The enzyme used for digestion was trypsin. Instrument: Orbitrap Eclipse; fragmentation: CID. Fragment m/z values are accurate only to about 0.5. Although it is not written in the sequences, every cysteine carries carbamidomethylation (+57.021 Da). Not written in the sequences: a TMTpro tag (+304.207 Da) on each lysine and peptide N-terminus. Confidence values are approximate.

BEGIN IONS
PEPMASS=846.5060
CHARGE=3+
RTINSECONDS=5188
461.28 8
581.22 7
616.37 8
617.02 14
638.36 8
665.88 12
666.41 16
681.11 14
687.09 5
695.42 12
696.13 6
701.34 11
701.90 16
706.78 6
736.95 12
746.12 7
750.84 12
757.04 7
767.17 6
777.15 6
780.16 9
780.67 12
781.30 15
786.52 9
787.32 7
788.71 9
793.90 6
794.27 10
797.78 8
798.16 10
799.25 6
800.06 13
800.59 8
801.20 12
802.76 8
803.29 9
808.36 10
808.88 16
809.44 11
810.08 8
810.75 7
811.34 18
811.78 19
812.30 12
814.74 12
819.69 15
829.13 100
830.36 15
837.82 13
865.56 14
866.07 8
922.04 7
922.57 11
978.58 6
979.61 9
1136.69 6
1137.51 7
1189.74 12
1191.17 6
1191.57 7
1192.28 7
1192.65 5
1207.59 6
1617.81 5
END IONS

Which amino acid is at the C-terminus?
Arginine, R.

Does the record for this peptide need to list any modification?
Negative.

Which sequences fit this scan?
AKIPAAAVAASGLIGGYATAR
P(correct): 99%
Could also be: none found

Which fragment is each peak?
b8^2 666.41; b9^2 701.90; b2 808.88; y19^2 or b13^2 865.56; b11^2 or a2 780.67; y7 695.42; b14^2 922.57; b16^2 979.61; b6^2 581.22; y12 1136.69

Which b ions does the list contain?
b2, b6, b8, b9, b14 and b16.

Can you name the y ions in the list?
y7 and y12.